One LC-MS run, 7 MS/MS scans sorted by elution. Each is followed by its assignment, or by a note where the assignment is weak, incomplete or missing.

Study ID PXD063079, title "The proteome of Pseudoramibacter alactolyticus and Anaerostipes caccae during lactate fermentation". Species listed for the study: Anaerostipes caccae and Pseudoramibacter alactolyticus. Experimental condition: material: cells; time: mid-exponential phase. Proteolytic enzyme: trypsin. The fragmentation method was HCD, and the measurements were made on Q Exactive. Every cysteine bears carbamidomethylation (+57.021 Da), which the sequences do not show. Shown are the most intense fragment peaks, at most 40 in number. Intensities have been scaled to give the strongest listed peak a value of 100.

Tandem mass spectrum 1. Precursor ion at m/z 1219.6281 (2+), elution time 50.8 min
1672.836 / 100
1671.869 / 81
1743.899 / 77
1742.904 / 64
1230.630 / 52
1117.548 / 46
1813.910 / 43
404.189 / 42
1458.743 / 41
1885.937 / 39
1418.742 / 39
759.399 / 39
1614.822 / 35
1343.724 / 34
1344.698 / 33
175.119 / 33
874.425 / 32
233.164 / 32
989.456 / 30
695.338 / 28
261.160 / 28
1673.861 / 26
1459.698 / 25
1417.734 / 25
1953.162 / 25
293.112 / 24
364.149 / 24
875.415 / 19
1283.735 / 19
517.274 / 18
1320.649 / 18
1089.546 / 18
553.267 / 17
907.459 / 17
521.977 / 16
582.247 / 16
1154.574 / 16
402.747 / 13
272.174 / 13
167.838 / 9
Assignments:
175.119	y1
233.164	a2
261.160	b2
293.112	internal-YE
364.149	internal-YEA
404.189	y4
517.274	y5
553.267	b4
695.338	b6
759.399	y7
874.425	y8
907.459	y18(2+)
989.456	y9
1117.548	y10
1230.630	y11
1343.724	y12
1458.743	y13
1614.822	y15
1671.869	y16
1742.904	y17
1743.899	y17 isotope
1813.910	y18
Proposed sequence: LFYEAAAGGVDIIKDDELIGGDR via the M+1 peak
Posterior probability: 90%
From protein: Ribulose bisphosphate carboxylase large chain, catalytic domain protein (HMP0721_2045, E6MJ60) | Residues: 187-209 | Organism: Pseudoramibacter alactolyticus

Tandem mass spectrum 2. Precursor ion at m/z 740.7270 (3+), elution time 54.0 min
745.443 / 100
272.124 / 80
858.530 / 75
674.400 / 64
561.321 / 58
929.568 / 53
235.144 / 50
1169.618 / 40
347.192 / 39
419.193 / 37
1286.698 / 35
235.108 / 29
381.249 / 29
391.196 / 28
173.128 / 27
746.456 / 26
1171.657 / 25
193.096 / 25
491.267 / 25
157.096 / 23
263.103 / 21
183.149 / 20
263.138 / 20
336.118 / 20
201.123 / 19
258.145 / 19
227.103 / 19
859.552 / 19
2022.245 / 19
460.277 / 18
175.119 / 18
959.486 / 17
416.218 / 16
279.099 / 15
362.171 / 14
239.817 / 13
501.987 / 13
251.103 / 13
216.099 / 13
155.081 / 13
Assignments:
157.096	b2
173.128	internal-SI-CO
201.123	internal-SI
216.099	internal-NT
235.108	internal-DF-CO
258.145	y2-H2O
263.103	internal-DF
272.124	b3
347.192	y3
362.171	internal-VDF
391.196	a4
419.193	b4
460.277	y4
561.321	y5
674.400	y6
745.443	y7
858.530	y8
929.568	y9
1171.657	y11
1286.698	y12
Proposed sequence: GVDFVSINTDNQALALTLAEK via the M+1 peak
Posterior probability: 98%
From protein: Cell division protein FtsZ (ftsZ, E6MGC4) | Residues: 37-57 | Organism: Pseudoramibacter alactolyticus

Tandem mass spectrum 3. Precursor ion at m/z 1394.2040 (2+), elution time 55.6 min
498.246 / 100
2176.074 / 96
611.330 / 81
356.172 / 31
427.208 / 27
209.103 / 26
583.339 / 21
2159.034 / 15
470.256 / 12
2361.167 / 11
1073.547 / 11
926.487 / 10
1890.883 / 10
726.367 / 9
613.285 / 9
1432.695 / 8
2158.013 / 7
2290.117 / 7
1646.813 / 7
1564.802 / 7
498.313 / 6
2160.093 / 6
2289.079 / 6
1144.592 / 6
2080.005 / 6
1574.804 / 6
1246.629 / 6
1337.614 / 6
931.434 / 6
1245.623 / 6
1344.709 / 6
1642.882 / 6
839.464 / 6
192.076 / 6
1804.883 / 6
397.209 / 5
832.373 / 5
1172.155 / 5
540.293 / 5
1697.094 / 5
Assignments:
209.103	b2
356.172	b3
397.209	y3
427.208	b4
470.256	a5
498.246	b5
583.339	a6
611.330	b6
613.285	y5
726.367	y6
839.464	y7
926.487	y8
1073.547	y9
1144.592	y10
1245.623	y11
1246.629	y11 isotope
1344.709	y12
1574.804	y14
2159.034	y21-NH3
2176.074	y21
Proposed sequence: AHFAAIPSTSGTATEVTAFSIITDYSK via the M+1 peak
Posterior probability: 99%
From protein: Alcohol dehydrogenase, iron-dependent (HMP0721_2053, E6MJ68) | Residues: 137-163 | Organism: Pseudoramibacter alactolyticus

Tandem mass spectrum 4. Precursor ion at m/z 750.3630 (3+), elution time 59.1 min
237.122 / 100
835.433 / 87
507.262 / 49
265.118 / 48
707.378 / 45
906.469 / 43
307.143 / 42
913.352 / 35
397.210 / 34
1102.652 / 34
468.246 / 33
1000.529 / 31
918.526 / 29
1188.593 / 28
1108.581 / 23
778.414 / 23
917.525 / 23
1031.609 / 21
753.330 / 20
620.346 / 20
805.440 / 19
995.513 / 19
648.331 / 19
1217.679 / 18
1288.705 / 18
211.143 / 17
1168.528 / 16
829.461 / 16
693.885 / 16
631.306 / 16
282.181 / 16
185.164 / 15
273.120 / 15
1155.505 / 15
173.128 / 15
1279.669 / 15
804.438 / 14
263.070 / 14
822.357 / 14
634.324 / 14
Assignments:
237.122	a2
263.070	internal-DM(ox)
265.118	b2
307.143	y2
507.262	y4
620.346	y5
631.306	b6-NH3
648.331	b6
707.378	y6
778.414	y7
835.433	y8
906.469	y9
1168.528	y11
Proposed sequence: TYVGNIMTSLDM(ox)AGASISLCK via the M+1 peak
Posterior probability: 95%
From protein: phosphoenolpyruvate--glycerone phosphotransferase (dhaK, E6MJW8) | Residues: 289-309 | Organism: Pseudoramibacter alactolyticus

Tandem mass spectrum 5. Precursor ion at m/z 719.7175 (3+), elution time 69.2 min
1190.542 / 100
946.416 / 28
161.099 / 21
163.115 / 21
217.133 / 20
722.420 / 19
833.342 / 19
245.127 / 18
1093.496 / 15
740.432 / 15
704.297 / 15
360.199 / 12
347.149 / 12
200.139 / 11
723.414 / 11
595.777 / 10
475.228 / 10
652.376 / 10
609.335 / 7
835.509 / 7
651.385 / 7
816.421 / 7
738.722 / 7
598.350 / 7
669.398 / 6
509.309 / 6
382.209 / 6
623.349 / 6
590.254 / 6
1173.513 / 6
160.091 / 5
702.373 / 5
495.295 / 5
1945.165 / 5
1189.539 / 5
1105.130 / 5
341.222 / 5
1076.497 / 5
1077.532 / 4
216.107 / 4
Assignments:
200.139	a2
217.133	internal-PF-CO
245.127	internal-PF
341.222	b3
360.199	y3
475.228	y4
509.309	b5-H2O
590.254	y5
595.777	y10(2+)
598.350	b6
651.385	b7-H2O
652.376	b7-NH3
669.398	b7
704.297	y6
722.420	b8-H2O
723.414	b8-NH3
740.432	b8
833.342	y7
835.509	b9-H2O
946.416	y8
1093.496	y9
1173.513	y10-NH3
1190.542	y10
Proposed sequence: QVISVAAALIPFLENDDANR via the M+1 peak
Posterior probability: 99%
From protein: DNA-directed RNA polymerase subunit beta (rpoB, E6MHM9) | Residues: 647-666 | Organism: Pseudoramibacter alactolyticus

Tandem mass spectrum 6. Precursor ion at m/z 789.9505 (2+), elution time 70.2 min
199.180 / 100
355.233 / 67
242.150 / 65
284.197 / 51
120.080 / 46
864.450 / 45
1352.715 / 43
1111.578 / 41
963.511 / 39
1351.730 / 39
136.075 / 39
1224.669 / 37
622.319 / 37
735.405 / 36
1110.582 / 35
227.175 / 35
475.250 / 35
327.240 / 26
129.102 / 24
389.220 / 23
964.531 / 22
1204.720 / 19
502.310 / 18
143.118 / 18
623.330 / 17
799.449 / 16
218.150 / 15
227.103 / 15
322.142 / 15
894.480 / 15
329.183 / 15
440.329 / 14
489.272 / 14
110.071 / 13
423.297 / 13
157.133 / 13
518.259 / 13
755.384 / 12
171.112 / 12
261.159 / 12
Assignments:
120.080	immonium F
129.102	y1-H2O
143.118	internal-IG-CO
171.112	internal-IG
199.180	a2
218.150	y2
227.175	b2
242.150	internal-IGA
261.159	internal-LF
284.197	b3
327.240	a4
329.183	y3-H2O
355.233	b4
389.220	internal-GALF
475.250	y5
489.272	internal-LFVE
622.319	y6
735.405	y7
864.450	y8
963.511	y9
1110.582	y10
1111.578	y10 isotope
1351.730	y13
Proposed sequence: IIGALFVEIFGAEAK via the M+1 peak
Posterior probability: 99%
From protein: GMP synthase [glutamine-hydrolyzing] (guaA, E6MDI1) | Residues: 307-321 | Organism: Pseudoramibacter alactolyticus

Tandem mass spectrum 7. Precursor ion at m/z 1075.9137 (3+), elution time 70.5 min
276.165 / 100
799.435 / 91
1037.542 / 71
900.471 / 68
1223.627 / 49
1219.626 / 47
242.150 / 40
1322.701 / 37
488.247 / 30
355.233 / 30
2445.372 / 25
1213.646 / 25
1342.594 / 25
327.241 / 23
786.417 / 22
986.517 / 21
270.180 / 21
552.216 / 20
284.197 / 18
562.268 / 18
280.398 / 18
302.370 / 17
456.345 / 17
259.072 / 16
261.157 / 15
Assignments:
242.150	b3
270.180	internal-GLV
276.165	y2
284.197	internal-LGL
327.241	a4
355.233	b4
488.247	y4
799.435	y7
900.471	y8
1037.542	y9
1213.646	b23(2+)
1223.627	y11
1322.701	y12
Proposed sequence: ALGLVYKPLMAVM(ox)AEADIVSVHTPLTPDTR via the M+1 peak
Posterior probability: 45%
Alternatives: ALGLVYKPLM(ox)AVMAEADIVSVHTPLTPDTR via the M+1 peak (40%)
From protein: 4-phosphoerythronate dehydrogenase (pdxB, E6MDT0) | Residues: 184-213 | Organism: Pseudoramibacter alactolyticus